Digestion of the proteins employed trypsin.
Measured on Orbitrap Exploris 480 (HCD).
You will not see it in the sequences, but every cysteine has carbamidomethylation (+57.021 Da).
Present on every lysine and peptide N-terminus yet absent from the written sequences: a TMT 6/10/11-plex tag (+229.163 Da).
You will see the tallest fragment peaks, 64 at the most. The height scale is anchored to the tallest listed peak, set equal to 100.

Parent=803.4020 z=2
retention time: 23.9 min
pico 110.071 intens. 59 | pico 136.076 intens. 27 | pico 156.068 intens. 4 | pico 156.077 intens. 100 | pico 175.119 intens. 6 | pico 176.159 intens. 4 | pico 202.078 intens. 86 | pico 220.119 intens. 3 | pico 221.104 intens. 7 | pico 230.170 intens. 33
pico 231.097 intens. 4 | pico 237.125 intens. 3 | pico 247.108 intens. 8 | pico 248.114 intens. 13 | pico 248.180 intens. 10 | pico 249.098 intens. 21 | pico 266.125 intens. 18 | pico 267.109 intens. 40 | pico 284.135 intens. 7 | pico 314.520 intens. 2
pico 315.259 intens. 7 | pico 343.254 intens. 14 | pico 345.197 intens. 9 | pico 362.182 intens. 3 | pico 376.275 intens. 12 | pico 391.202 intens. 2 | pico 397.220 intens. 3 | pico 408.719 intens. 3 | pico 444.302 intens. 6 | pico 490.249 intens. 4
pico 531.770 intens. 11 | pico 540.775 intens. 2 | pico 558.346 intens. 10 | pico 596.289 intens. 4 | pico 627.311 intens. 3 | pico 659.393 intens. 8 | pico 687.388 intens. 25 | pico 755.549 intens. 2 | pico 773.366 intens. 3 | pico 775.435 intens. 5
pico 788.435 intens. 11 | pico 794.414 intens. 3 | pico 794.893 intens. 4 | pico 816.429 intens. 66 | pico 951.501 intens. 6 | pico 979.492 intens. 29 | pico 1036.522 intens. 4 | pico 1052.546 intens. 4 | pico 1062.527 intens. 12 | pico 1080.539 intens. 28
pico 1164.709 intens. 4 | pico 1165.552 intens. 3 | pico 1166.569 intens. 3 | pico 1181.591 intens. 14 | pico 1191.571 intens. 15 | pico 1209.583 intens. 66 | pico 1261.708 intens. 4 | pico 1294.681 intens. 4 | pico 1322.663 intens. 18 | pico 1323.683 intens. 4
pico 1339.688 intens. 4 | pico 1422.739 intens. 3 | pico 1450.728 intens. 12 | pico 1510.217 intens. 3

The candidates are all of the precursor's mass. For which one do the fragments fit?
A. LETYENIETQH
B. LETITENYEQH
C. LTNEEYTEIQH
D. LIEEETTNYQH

Option C.

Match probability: 99%
Assignments: imm(H) 110.071; imm(Y) 136.076; y1 156.077; intact tag 230.170; int TE 231.097; y2-H2O 266.125; y2-NH3 267.109; y2 284.135; a1 315.259; b1 343.254; y3 397.220; b2 444.302; b3 558.346; y5 627.311; a4 659.393; b4 687.388; a5 788.435; parent-NH3 2+ 794.893; b5 816.429; a6 951.501; b6 979.492; a7 1052.546; b7-H2O 1062.527; b7 1080.539; a8 1181.591; b8-H2O 1191.571; b8 1209.583; b9 1322.663; a10 1422.739; b10 1450.728